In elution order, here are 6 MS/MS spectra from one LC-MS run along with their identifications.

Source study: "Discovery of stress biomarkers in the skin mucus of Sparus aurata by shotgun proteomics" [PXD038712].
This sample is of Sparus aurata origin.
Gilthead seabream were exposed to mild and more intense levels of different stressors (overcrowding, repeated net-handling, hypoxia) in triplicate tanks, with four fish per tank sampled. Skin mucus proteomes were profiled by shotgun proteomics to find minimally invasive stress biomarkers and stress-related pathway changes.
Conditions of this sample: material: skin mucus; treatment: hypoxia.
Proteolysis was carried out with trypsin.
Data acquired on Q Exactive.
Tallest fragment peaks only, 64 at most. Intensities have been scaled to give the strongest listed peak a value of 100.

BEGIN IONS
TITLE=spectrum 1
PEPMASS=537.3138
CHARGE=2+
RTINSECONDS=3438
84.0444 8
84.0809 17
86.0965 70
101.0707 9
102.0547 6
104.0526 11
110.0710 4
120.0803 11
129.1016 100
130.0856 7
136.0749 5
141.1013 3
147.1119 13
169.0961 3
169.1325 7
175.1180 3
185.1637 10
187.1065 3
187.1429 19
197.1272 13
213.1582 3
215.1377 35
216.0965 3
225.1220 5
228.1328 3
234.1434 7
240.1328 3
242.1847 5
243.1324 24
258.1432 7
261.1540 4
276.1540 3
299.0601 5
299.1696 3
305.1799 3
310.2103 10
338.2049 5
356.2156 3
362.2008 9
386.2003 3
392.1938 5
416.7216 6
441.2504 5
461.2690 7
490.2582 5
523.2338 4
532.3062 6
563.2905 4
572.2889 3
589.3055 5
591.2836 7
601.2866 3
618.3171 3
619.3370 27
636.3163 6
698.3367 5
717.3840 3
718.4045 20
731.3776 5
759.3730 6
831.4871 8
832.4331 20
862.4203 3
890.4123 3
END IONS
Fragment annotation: y1 +K at 147.1119, y2 +S at 234.1434, y3 +A at 305.1799, y4 +G at 362.2008, y5 +V at 461.2690, y6 +A at 532.3062, y7 +S at 619.3370, y8 +V at 718.4045, y9 +I at 831.4871, b2 +EL at 243.1324, b3 +I at 356.2156, y1-H2O at 129.1016, y1-NH3 at 130.0856, y6-NH3++ at 258.1432, b2-H2O at 225.1220, b3-H2O at 338.2049, a1 at 102.0547, a2 at 215.1377, int(VS-H2O) at 169.0961, int(IV-CO) at 185.1637, int(VS) at 187.1065, int(IV) at 213.1582, int(GAS) at 216.0965, int(AVG) at 228.1328, int(AVGA) at 299.1696, imm E-H2O at 84.0444, imm K-NH3 at 84.0809, imm L/I at 86.0965
Top hit: ELIVSAVGASK
Chance of being right: 0.99
Share of listed intensity explained: 65%
Organism: Sparus aurata
Observed mass: 1072.613 Da
Likely also present: DRYGVPAMVQSQQK, charge 3, m/z 536.27; its peaks: y4 at 490.2582, b5 at 591.2836, y5 at 618.3171, y6 at 717.3840, b7 at 759.3730, b8 at 890.4123

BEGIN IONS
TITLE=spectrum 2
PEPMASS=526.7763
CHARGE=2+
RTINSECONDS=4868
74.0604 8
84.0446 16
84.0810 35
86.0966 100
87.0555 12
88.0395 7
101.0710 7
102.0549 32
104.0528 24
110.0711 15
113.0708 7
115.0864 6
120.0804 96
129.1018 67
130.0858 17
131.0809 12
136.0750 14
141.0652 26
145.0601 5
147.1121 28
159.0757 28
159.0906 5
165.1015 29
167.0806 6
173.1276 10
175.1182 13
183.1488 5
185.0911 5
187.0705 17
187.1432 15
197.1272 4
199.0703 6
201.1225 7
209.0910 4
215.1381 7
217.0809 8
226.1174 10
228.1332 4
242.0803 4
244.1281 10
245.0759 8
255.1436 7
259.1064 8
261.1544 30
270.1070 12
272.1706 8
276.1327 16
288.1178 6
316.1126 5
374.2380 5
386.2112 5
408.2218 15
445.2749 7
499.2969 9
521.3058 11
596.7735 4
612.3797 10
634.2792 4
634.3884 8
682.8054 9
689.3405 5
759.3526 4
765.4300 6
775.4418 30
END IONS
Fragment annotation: y1 +K at 147.1121, y2 +N at 261.1544, y3 +F at 408.2218, y4 +L at 521.3058, y5 +L at 634.3884, y6 +M at 765.4300, b2 +AS at 159.0757, b3 +E at 288.1178, y1-H2O at 129.1018, y1-NH3 at 130.0858, y2-NH3 at 244.1281, b2-H2O at 141.0652, b3-H2O at 270.1070, a2 at 131.0809, int(SE-H2O) at 199.0703, int(SE) at 217.0809, imm E-H2O at 84.0446, imm K-NH3 at 84.0810, imm L/I at 86.0966, imm N at 87.0555, imm E at 102.0549, imm M at 104.0528, imm F at 120.0804
Top hit: ASEMLLFNK
Chance of being right: 0.99
Share of listed intensity explained: 63%
Organism: Sparus aurata
Observed mass: 1051.538 Da
Likely also present: FQYLLNPR, charge 2, m/z 525.79; its peaks: y1 at 175.1182, y2 at 272.1706, b2 at 276.1327, y3 at 386.2112, y4 at 499.2969, y5 at 612.3797, y6 at 775.4418

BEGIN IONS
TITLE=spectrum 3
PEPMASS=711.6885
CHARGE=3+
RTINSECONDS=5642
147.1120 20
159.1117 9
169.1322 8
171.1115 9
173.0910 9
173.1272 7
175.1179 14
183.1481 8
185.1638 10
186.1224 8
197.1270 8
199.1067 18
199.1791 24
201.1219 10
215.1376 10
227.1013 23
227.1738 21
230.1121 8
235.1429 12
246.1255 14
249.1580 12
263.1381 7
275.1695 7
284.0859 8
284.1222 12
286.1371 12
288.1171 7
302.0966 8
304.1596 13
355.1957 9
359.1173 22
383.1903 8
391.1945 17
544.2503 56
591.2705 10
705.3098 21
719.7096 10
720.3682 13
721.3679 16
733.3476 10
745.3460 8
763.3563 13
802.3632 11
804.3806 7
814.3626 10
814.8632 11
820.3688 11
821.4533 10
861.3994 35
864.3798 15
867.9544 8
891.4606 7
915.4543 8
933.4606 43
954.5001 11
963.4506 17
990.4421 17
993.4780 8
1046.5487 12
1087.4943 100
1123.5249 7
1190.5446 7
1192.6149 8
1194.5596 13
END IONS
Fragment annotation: y1 +R at 175.1179, y2 +E at 304.1596, y5 +GTE at 591.2705, y6 +N at 705.3098, y7 +V at 804.3806, y8 +G at 861.3994, y9 +E at 990.4421, y10 +P at 1087.4943, y10++ at 544.2503, b2 +AV at 171.1115, b7 at 733.3476, b9 +SL at 933.4606, b10 +I at 1046.5487, b8-H2O at 802.3632, int(SL-CO) at 173.1272, int(GK) at 186.1224, int(PE-CO) at 199.1067, int(LI-CO) at 199.1791, int(SL) at 201.1219, int(PE) at 227.1013, int(LI) at 227.1738, int(PEG) at 284.1222, int(EGV) at 286.1371, int(GTE) at 288.1171, int(PEGV) at 383.1903
Top hit: AVGKDDFSLIPEGVNGTEER
Chance of being right: 0.99
Share of listed intensity explained: 55%
Organism: Sparus aurata
Observed mass: 2132.044 Da

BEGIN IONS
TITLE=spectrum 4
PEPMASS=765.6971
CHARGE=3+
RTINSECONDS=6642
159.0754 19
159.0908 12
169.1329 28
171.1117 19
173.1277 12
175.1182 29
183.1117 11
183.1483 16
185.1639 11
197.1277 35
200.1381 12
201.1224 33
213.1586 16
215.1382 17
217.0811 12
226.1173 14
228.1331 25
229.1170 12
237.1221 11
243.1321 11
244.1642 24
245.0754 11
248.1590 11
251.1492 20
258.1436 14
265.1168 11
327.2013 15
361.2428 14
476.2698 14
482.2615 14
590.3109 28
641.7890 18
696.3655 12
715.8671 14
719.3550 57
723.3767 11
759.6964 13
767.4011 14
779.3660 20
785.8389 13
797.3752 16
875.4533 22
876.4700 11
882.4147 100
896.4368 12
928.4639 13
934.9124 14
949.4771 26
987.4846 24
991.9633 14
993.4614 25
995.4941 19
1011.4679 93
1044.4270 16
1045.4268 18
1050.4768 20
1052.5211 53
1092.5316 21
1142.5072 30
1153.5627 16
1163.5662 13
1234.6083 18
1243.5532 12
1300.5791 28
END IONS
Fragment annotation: y2 +TK at 248.1590, y3 +L at 361.2428, y4 +D at 476.2698, y5 +N at 590.3109, y6 +E at 719.3550, y7 +Y at 882.4147, y8 +L at 995.4941, y9 +G at 1052.5211, y10 +T at 1153.5627, b2 +ED at 245.0754, b7 at 797.3752, b8 +V at 896.4368, b9 +D at 1011.4679, b10 +M at 1142.5072, b11 +T at 1243.5532, b12 +G at 1300.5791, b7-H2O at 779.3660, b9-H2O at 993.4614, b12-H2O++ at 641.7890, a2 at 217.0811, precursor-H2O+++ at 759.6964, int(TG) at 159.0754, int(GL) at 171.1117, int(LT-H2O) at 197.1277, int(VE-CO) at 201.1224, int(LT) at 215.1382, int(VE) at 229.1170, int(PRVEVD) at 696.3655
Top hit: EDAPRVEVDMTGLYENDLTK
Chance of being right: 0.99
Share of listed intensity explained: 56%
Organism: Sparus aurata
Observed mass: 2294.069 Da

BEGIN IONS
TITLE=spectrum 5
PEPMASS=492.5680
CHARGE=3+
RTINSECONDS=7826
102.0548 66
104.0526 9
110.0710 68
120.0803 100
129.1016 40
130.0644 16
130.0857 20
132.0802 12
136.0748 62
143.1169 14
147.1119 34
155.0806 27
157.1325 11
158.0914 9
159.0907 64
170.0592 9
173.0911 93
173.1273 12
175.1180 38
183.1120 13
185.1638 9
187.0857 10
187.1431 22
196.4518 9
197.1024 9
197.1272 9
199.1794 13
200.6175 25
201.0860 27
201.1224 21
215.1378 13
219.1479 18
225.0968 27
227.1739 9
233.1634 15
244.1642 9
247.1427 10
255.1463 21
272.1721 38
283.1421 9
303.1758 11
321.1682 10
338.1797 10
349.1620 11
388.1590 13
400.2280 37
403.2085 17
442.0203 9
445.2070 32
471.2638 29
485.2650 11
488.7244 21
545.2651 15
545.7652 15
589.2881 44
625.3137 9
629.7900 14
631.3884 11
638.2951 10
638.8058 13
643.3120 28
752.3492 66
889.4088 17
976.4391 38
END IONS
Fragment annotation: y1 +R at 175.1180, y2 +P at 272.1721, y3 +M at 403.2085, y4 +W at 589.2881, y5 +Y at 752.3492, y6 +H at 889.4088, y6++ at 445.2070, y7 +S at 976.4391, y7++ at 488.7244, y8++ +L at 545.2651, b2 +AE at 201.0860, y1-NH3 at 158.0914, y2-NH3 at 255.1463, y9-NH3++ at 629.7900, a2 at 173.0911, int(LS-CO) at 173.1273, int(LS-H2O) at 183.1120, int(SH-CO) at 197.1024, int(LS) at 201.1224, int(SH) at 225.0968, int(LSH) at 338.1797, int(SHY) at 388.1590, imm E at 102.0548, imm M at 104.0526, imm H at 110.0710, imm Y at 136.0748, imm W at 159.0907, y8++ M+1 at 545.7652
Top hit: AEWLSHYWMPR
Chance of being right: 0.99
Share of listed intensity explained: 57%
Organism: Sparus aurata
Observed mass: 1474.682 Da

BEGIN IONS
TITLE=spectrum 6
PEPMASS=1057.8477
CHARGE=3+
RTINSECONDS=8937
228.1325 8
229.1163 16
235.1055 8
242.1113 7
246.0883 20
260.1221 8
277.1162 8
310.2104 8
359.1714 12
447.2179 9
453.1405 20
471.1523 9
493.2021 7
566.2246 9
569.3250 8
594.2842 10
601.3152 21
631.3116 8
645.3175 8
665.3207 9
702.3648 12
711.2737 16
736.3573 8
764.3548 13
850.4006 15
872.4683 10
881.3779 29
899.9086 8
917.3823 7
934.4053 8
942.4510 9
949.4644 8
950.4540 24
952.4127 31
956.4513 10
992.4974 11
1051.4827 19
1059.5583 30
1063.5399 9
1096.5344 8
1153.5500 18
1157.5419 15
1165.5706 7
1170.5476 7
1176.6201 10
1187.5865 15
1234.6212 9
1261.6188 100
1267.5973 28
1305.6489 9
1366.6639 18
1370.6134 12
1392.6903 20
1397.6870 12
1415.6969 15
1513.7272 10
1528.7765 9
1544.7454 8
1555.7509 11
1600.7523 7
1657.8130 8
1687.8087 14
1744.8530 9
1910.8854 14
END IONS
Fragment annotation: y4 at 493.2021, y6 +SM at 711.2737, y8 +GL at 881.3779, y9 +A at 952.4127, y10 +V at 1051.4827, y12 +PL at 1261.6188, y12++ at 631.3116, b2 +DL at 229.1163, b8 at 917.3823, b16 at 1910.8854, y9-H2O at 934.4053, b21-H2O++ at 1165.5706, b25-H2O++ at 1366.6639, int(VAG) at 228.1325, int(PLV) at 310.2104
Top hit: DLDTNKDDKLSFEEFLPLVAGLSMAC(cam)DK
Chance of being right: 0.90
Share of listed intensity explained: 33%
Observed mass: 3170.521 Da